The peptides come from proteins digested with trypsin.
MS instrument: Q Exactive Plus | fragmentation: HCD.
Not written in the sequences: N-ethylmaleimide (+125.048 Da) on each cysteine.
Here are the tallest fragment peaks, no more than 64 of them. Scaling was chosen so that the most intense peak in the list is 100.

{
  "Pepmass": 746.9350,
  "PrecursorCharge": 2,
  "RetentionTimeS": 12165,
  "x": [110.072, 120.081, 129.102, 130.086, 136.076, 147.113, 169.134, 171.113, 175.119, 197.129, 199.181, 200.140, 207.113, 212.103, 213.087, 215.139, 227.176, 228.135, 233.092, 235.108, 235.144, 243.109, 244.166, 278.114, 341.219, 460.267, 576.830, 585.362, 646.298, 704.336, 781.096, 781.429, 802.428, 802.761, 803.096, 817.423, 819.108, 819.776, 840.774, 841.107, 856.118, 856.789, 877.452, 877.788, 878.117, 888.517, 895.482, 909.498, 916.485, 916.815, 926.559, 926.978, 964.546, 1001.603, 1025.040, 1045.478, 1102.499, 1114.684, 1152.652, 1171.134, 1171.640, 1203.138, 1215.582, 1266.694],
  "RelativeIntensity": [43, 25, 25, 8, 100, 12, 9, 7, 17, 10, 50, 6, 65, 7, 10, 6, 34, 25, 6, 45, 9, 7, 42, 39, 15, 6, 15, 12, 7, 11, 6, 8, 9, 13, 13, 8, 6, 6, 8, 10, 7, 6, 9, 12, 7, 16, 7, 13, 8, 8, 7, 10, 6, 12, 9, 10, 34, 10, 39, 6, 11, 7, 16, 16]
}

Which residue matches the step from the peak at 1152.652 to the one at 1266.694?
Measured gap 114.042 versus residue mass 114.043: a match to asparagine (N).

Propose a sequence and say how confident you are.
LINPEELVLLDPK (confident)

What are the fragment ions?
147.11 y1, 244.17 y2, 585.36 y5, 926.56 y8, 1152.65 y10, 576.83 y10^2, 1266.69 y11, 227.18 b2, 341.22 b3, 129.10 y1-H2O, 130.09 y1-NH3, 199.18 a2
Likely interfering peptide: YNIGCIEDWVR [z=2] - 175.12 y1, 278.11 b2, 460.27 y3, 704.34 y5, 817.42 y6, 1045.48 y7, 1102.50 y8, 1215.58 y9